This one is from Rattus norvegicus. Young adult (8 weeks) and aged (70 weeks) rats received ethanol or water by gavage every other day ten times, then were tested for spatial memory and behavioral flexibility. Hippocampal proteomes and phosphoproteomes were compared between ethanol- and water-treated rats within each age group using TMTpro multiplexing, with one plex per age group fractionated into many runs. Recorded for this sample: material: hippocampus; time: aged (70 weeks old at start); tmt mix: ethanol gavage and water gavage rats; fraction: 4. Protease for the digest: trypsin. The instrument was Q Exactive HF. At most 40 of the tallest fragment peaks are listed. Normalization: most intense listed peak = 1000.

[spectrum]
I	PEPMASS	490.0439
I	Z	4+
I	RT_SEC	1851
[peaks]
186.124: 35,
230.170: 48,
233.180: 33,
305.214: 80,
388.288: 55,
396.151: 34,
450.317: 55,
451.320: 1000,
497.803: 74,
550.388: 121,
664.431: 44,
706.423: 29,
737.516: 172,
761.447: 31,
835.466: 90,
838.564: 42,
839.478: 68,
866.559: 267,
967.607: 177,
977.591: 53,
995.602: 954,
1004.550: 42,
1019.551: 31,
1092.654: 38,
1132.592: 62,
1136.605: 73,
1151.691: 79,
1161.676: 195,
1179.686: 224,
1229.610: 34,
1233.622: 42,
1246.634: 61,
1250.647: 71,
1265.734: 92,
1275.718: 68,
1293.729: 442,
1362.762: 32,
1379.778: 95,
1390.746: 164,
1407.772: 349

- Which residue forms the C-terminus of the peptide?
  The residue is lysine (K).

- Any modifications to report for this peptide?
  Yes, this peptide has a TMTpro tag on the N-terminus, a TMTpro tag on K1 and a TMTpro tag on K9.

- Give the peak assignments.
  451.32	y1
550.39	y2
664.43	y3
737.52	b1
866.56	b2
995.60	b3
1092.65	b4
1179.69	b5
1293.73	b6
1407.77	b7
761.45	y4-NH3
977.59	b3-H2O
1161.68	b5-H2O
1275.72	b6-H2O
1390.75	b7-NH3
838.56	a2
967.61	a3
1151.69	a5
1265.73	a6
1379.78	a7
305.21	intact tag

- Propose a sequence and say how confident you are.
  [TMTpro]-K[TMTpro]EEPSNNVK[TMTpro]
Conf.: 99%

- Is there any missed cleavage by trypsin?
  It contains 1, located after K1.

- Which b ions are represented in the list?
  b1, b2, b3, b4, b5, b6 and b7.

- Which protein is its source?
  Importin subunit beta-1 (Kpnb1, P52296), residues 182 to 190.

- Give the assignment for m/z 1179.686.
  The signal at m/z 1179.686 corresponds to b5, namely the first 5 residues (KEEPS), charge 1+.